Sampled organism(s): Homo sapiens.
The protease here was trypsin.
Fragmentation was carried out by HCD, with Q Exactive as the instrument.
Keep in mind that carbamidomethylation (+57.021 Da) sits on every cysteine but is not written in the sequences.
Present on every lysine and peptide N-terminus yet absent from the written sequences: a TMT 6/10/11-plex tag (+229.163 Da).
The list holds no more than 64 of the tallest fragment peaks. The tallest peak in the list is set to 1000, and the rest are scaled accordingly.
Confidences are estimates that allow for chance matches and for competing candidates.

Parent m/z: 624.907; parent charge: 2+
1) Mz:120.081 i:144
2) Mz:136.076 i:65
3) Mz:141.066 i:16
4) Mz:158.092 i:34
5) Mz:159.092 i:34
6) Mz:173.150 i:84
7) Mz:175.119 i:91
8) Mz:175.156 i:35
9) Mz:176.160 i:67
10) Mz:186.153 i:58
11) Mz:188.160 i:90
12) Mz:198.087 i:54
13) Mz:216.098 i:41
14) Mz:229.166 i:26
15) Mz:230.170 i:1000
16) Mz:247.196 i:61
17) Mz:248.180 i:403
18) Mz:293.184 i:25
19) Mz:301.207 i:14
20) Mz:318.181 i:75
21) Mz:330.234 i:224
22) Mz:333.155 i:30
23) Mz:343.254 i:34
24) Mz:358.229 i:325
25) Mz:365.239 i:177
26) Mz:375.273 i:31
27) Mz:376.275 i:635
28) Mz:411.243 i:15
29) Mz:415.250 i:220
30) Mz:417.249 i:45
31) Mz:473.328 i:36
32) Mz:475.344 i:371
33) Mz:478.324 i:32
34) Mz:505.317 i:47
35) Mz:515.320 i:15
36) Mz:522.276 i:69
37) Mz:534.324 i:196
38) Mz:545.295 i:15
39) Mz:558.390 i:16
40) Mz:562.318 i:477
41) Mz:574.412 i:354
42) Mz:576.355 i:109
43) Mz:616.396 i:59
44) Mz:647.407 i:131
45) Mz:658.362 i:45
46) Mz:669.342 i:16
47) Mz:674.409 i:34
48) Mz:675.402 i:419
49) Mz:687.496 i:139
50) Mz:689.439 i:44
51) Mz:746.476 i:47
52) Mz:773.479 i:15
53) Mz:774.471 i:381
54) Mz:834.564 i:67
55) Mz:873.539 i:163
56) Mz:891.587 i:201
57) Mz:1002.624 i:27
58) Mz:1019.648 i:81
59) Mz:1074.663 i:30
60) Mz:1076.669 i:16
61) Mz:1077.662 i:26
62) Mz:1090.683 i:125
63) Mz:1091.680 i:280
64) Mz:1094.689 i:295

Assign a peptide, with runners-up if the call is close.
1. QGFIVVK, probability 0.99

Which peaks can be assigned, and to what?
120.081 = immonium F, 230.170 = whole tag, 318.181 = internal-GFI, 330.234 = a1, 358.229 = b1, 376.275 = y1, 415.250 = b2, 417.249 = internal-GFIV, 475.344 = y2, 534.324 = a3, 545.295 = b3-NH3, 562.318 = b3, 574.412 = y3, 616.396 = precursor-NH3 2+, 647.407 = a4, 675.402 = b4, 687.496 = y4, 746.476 = a5, 774.471 = b5, 834.564 = y5, 873.539 = b6, 891.587 = y6

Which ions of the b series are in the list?
b1, b2, b3, b4, b5 and b6.

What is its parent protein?
Enhancer of mRNA-decapping protein 4 (EDC4, Q6P2E9), residues 288 to 294.

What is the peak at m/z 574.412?
Identity of m/z 574.412: y3 - the last 3 residues (VVK), charge 1+.